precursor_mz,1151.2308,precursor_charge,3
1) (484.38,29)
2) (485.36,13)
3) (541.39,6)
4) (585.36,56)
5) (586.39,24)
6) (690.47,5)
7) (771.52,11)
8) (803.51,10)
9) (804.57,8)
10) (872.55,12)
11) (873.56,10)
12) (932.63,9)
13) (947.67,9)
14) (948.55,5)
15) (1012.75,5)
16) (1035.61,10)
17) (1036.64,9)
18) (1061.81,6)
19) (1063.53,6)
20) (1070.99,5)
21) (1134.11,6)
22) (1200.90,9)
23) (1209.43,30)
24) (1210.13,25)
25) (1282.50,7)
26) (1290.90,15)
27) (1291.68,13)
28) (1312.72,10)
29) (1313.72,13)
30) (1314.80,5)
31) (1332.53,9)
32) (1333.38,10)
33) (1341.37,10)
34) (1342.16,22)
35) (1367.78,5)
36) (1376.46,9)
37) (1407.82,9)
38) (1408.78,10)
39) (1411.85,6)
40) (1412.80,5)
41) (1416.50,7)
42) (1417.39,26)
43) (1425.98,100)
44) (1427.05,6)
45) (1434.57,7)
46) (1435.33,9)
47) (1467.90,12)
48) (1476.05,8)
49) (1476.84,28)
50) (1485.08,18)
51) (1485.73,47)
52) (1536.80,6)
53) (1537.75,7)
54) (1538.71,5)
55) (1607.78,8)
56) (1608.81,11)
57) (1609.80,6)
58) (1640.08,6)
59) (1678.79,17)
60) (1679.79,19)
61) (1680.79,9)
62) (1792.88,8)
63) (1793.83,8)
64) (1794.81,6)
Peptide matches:
#1 [TMT6plex]-NQAFIEMNTEEAANTM[Oxidation]VNYYTSVTPVLR (confidence 0.99)
PTMs: a TMT 6/10/11-plex tag on the N-terminus and oxidation on M16
Formula: C147[13C]4H236N37[15N]O50S2
Error: +1.9 ppm
Share of listed intensity explained: 44%
Backbone bonds with an ion: 17 of 27
Protein: Polypyrimidine tract-binding protein 1 (PTBP1, P26599)
Protein positions: 95-122
Organism: Homo sapiens
Peak annotations: y4 484.38; y5 585.36; y7 771.52; y8 872.55; y9 1035.61; y11 1312.72; y12 1411.85; b4 690.47; b5 803.51; b6 932.63; b7 1063.53; b10 1407.82; b11 1536.80; b12 1607.78; b13 1678.79; b14 1792.88; b15²⁺ 947.67; b17²⁺ 1070.99; b19²⁺ 1209.43; b20²⁺ 1290.90; b21²⁺ 1341.37; b24²⁺ 1485.08; y4+i 485.36; y5+i 586.39; y12+i 1412.80; b11+i 1537.75; b13+i 1679.79; b14+i 1793.83

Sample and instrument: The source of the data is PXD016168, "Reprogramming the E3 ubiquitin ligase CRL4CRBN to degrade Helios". Origin (species): Homo sapiens. Sample details: run type: fraction series; strain: Jurkat; material: cells; health: T-cell acute lymphoblastic leukemia cell line; time: 4 hours; tmt channels: vehicle (DMSO) x3, ALV1 1 µM, ALV2 1 µM; fraction: 9. Cleavage enzyme: trypsin. The peptide ions were fragmented by CID; the mass spectrometer was Orbitrap Fusion Lumos. Fragments were measured at unit resolution, so match them within 0.5 m/z.